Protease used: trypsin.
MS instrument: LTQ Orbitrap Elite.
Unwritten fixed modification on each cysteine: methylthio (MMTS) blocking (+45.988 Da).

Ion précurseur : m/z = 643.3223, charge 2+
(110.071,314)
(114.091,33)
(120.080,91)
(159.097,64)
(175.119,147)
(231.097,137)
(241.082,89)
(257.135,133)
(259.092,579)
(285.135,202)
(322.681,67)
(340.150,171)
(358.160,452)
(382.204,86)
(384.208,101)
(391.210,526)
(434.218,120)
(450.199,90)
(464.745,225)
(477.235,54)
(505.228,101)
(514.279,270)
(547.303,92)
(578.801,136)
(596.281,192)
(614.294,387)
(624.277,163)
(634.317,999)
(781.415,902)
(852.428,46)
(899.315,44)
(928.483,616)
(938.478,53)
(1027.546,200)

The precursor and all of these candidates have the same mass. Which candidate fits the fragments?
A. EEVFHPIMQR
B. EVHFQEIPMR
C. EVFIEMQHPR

A = EEVFHPIMQR. b and y ions matched in the spectrum: 15 for A, 2 for B and 2 for C.

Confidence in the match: firm
Fragment annotation:
| m/z | ion |
|---|---|
| 634.317 | prec-18^2+ |
| 781.415 | y6 |
| 928.483 | y7 |
| 259.092 | b2 |
| 391.210 | y6^2+ |
| 358.160 | b3 |
| 110.071 | H immonium |
| 514.279 | y8^2+ |
| 464.745 | y7^2+ |
| 285.135 | internal-FH |
| 1027.546 | y8 |
| 340.150 | b3-18 |
| 624.277 | b5-18 |
| 175.119 | y1 |
| 231.097 | a2 |
| 578.801 | y9^2+ |
| 434.218 | y3 |
| 505.228 | b4 |
| 547.303 | y4 |
| 120.080 | F immonium |
| 241.082 | b2-18 |
| 322.681 | y5^2+ |
| 477.235 | a4 |
| 852.428 | b7 |